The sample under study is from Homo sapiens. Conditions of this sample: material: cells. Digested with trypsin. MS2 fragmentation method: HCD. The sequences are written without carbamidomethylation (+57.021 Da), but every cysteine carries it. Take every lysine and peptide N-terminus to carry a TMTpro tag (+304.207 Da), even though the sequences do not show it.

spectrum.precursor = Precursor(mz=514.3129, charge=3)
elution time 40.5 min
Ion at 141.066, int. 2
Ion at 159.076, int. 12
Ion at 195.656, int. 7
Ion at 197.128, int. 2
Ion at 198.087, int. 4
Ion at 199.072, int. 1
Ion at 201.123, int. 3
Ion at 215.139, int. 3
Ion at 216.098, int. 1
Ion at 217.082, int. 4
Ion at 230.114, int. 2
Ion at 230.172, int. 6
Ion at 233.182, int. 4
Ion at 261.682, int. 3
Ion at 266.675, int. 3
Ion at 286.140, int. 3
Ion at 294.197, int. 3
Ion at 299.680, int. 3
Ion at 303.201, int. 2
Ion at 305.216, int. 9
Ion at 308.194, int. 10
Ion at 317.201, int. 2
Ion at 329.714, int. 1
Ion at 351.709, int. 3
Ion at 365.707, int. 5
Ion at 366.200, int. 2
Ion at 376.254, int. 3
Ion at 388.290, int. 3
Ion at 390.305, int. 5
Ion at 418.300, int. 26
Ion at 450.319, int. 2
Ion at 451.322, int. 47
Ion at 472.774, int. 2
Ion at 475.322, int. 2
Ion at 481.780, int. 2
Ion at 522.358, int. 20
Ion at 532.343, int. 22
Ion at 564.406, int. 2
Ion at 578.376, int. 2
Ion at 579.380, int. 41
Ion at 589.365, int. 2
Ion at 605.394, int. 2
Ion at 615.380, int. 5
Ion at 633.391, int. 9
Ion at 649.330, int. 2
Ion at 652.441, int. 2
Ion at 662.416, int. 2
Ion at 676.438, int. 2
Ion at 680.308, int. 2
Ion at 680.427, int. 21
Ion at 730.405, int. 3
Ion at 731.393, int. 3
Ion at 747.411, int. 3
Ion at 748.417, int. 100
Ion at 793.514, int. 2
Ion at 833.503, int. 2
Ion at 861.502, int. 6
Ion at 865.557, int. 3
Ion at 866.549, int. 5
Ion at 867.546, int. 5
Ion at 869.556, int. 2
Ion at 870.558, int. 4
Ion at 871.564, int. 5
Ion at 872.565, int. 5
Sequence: INTDITGAK (high, 99%)
PTMs: only the fixed ones; Molecular formula: C55[13C]14H119N13[15N]4O21; Precursor mass error: +3.3 ppm; Matched intensity: 76%; Cleavages seen: 8 of 8; Order not shown by the fragments: none
Fragment matches: b4 748.417, y1 451.322, y3 579.380, b1 418.300, b2 532.343, y4 680.427, y2 522.358, internal TG 159.076, b3 633.391, tag ion 305.216, b5 861.502, b3-18 615.380, a1 390.305, internal NT-18 198.087, internal TD 217.082, internal IT 215.139, b4-17 731.393, b4-18 730.405, y2^2 261.682, a5 833.503, internal TGA 230.114, y4-18 662.416, a3 605.394, y5 793.514, internal TG-18 141.066, internal IT-18 197.128, internal TD-18 199.072, internal NT 216.098